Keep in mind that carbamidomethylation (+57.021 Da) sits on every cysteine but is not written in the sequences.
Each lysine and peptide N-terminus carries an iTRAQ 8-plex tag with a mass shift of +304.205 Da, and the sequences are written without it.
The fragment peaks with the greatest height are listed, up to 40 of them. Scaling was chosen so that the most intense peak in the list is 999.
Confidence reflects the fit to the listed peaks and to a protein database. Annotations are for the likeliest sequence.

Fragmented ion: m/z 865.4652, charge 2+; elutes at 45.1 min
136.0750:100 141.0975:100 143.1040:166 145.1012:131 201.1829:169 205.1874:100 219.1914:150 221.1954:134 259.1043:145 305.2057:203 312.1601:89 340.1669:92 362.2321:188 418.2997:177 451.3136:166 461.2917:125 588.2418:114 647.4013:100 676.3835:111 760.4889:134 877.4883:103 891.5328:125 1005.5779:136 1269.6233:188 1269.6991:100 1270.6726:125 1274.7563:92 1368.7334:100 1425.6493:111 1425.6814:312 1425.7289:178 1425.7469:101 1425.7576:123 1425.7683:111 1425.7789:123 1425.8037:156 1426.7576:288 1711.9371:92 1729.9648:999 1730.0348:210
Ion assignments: 136.0750 is Imm-Y, 362.2321 is b1, 676.3835 is y6, 1269.6233 is y11, 1270.6726 is b9-H2O, 1368.7334 is y12
Peptide: GVTYSLESFLGPR (90%)
Modified residues: only the fixed ones
Chemical formula: C72[13C]7H124N19[15N]O23
Precursor error: -11.3 ppm
Matched intensity: 13%
Backbone bonds with an ion: 3 of 12
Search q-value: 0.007
Protein match: Phosphatidylserine decarboxylase proenzyme, mitochondrial (PISD, A0ABI8AL21)
Organism: Felis catus
Neutral mass: 1728.916 Da

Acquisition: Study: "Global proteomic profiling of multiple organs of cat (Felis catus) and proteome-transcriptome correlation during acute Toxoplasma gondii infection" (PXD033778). The analysed material came from Felis catus. Peptides were generated by digestion with trypsin. The instrument used was TripleTOF 5600.